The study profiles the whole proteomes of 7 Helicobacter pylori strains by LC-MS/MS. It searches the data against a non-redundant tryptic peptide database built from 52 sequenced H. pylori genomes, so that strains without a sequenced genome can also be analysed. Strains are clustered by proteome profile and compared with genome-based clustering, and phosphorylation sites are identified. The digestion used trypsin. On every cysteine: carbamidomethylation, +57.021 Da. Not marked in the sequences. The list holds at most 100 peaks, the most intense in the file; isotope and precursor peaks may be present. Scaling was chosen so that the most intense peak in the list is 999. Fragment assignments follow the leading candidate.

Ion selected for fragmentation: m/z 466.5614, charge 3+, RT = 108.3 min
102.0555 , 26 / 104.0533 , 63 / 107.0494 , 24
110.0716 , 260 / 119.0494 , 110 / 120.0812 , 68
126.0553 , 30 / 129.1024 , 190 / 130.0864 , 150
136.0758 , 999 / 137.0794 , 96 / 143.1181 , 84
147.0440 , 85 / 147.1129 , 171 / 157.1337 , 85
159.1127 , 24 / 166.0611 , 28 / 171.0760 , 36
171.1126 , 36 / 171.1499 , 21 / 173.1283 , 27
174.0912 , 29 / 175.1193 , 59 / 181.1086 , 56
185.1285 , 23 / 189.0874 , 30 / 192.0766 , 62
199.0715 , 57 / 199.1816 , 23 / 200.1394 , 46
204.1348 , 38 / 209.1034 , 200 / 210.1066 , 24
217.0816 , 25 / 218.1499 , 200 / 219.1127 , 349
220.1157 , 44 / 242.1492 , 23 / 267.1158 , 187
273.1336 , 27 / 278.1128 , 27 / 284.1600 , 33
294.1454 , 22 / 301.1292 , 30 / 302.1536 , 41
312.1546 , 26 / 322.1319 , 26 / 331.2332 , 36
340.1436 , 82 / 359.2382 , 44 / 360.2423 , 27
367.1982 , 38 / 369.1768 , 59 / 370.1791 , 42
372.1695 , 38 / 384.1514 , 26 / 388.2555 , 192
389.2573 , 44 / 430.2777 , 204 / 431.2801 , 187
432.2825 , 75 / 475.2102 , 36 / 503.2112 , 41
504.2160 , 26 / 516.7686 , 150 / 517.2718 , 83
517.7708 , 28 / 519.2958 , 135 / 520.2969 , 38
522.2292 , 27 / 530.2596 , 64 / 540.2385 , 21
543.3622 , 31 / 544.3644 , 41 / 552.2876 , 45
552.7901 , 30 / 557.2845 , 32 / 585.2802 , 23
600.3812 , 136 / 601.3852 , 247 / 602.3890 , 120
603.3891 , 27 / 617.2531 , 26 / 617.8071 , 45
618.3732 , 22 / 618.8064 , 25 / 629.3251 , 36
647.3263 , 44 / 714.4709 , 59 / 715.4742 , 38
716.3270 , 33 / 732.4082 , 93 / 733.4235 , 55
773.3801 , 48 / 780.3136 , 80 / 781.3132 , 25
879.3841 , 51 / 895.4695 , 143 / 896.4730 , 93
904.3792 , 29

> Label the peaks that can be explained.
104.0533 M immonium, 110.0716 H immonium, 129.1024 y1-H2O, 130.0864 y1-NH3, 136.0758 Y immonium, 137.0794 Y immonium M+1, 143.1181 int(GL-CO), 147.1129 y1, 157.1337 int(LA-CO), 171.1126 int(GL), 181.1086 int(AH-CO), 185.1285 int(LA), 200.1394 y2-H2O, 209.1034 int(AH), 210.1066 int(AH) M+1, 218.1499 y2, 242.1492 int(GLA), 267.1158 a2, 273.1336 int(HY-CO), 278.1128 int(YN), 301.1292 int(HY), 302.1536 int(MGL), 331.2332 y3, 340.1436 int(MAH), 372.1695 int(AHY), 388.2555 y4, 389.2573 y4 M+1, 475.2102 a4, 503.2112 b4, 504.2160 b4 M+1, 516.7686 y9++, 517.2718 y9++ M+1, 517.7708 y9++ M+2, 519.2958 y5, 520.2969 y5 M+1, 552.2876 y10++, 552.7901 y10++ M+1, 617.8071 y11++, 732.4082 y7, 780.3136 b6, 781.3132 b6 M+1, 879.3841 b7, 895.4695 y8, 896.4730 y8 M+1

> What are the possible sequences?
{"YMAHYNVMGLAK": "almost certain"}
Further peaks fit a co-eluting peptide: ESIGIAALR/2 at m/z 465.27, with 175.1193 y1, 217.0816 b2, 359.2382 y3, 430.2777 y4, 543.3622 y5, 600.3812 y6